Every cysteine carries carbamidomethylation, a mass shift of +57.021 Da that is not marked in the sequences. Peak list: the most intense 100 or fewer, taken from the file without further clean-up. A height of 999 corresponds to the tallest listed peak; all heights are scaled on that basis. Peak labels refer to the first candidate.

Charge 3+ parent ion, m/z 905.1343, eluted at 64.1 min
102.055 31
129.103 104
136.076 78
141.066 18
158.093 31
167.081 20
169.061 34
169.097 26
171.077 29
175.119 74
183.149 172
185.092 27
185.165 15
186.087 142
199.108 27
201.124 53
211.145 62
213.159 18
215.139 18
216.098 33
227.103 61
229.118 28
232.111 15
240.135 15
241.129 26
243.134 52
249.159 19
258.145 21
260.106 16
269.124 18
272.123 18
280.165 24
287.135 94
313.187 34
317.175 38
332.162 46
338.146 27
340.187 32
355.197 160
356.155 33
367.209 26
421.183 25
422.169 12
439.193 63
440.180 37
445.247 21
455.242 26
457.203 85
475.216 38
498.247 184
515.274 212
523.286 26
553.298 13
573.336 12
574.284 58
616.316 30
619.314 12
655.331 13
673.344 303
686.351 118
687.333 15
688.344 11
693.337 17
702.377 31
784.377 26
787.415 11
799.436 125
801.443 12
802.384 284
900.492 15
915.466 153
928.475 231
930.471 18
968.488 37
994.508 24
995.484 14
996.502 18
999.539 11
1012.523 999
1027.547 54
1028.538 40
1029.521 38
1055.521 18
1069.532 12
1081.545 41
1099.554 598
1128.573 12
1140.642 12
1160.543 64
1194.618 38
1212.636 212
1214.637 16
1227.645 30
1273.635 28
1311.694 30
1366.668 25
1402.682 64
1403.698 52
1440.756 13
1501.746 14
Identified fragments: 175.12 (y1), 515.27 (y4), 258.15 (y4(2+)), 616.32 (y5), 673.34 (y6), 802.38 (y7), 915.47 (y8), 1012.52 (y9), 1099.55 (y10), 1212.64 (y11), 1311.69 (y12), 1440.76 (y13), 186.09 (b2), 287.14 (b3), 475.22 (b5), 1160.54 (b11), 1273.64 (b12), 1402.68 (b13), 1501.75 (b14), 498.25 (y4-NH3), 655.33 (y6-H2O), 784.38 (y7-H2O), 994.51 (y9-H2O), 995.48 (y9-NH3), 1081.55 (y10-H2O), 1194.62 (y11-H2O), 169.06 (b2-NH3), 269.12 (b3-H2O), 356.16 (b4-H2O), 457.20 (b5-H2O), 693.34 (b13-NH3(2+)), 158.09 (a2), 167.08 (int SP-H2O), 169.10 (int PA), 183.15 (int PI-CO), 185.09 (int SP), 185.17 (int VL-CO), 199.11 (int TP), 201.12 (int LS), 211.15 (int PI), 213.16 (int VL), 215.14 (int LE-CO), 216.10 (int NT), 227.10 (int PE), 229.12 (int EV), 243.13 (int LE), 332.16 (int PAY), 340.19 (int PIE), 355.20 (int PEK), 445.25 (int PAYL), 523.29 (int PEKPA), 574.28 (int PAYLE), 686.35 (int PEKPAY), 102.06 (imm E), 136.08 (imm Y), 1403.70 (b13+i)
Proposed peptide: ANTSTPEKPAYLEVLSPIEGTPGWR
Confidence: confident
Elemental formula: C122H189N31O39; Theoretical neutral mass: 2712.3759 Da; Error: +1.9 ppm; Intensity explained: 79%; Bond coverage: 15 of 24; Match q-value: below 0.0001

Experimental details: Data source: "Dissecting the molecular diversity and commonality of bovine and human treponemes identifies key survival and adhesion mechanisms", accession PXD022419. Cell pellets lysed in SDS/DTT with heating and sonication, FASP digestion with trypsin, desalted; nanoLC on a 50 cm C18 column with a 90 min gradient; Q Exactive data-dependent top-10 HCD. Conditions of this sample: material: cell pellet. Digestion was done with trypsin. Tandem mass spectra were obtained on Q Exactive.